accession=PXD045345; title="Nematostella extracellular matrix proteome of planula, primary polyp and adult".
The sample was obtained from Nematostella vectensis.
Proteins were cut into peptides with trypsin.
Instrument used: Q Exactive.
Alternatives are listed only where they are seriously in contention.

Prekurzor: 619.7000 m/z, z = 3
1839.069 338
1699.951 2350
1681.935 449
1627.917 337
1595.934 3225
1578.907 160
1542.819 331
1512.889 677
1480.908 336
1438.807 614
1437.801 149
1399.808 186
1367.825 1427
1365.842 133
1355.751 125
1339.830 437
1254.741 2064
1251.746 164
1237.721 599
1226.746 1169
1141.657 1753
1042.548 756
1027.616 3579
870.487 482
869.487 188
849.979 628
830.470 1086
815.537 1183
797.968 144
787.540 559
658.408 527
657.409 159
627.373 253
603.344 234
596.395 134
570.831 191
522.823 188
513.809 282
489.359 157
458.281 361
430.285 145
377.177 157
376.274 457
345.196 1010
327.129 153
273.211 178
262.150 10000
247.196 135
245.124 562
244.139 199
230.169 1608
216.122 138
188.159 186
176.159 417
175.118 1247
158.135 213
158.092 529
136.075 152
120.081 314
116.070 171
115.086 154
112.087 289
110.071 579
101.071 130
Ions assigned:
112.087 → immonium R-NH3
158.092 → y_1-NH3
175.118 → y_1
230.169 → whole tag
244.139 → y_2-H2O
245.124 → y_2-NH3
262.150 → y_2
327.129 → int PDN
345.196 → b_1
377.177 → y_3
430.285 → a_2
458.281 → b_2
603.344 → y_5
787.540 → a_3
815.537 → b_3
830.470 → y_7
1027.616 → b_5
1042.548 → y_9
1141.657 → b_6
1226.746 → a_7
1237.721 → b_7-NH3
1254.741 → b_7
1339.830 → a_8
1367.825 → b_8
1399.808 → y_10
1480.908 → b_9
1512.889 → y_11
1578.907 → b_10-NH3
1595.934 → b_10
Leading candidate: [TMT6plex]-DIK[TMT6plex]PDNLLLDSR
Reliability: near certain, 99%
Other candidates: nothing close
Calculated monoisotopic mass: 1856.0773 Da; Error: +0.5 ppm; Bond coverage: 10 of 11; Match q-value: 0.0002; Source protein: Serine/threonine-protein kinase tricornered (NEMVEDRAFT_v1g100066, A7S0M7); Residues: 217-228; Taxon: Nematostella vectensis; Measured neutral mass: 1856.078 Da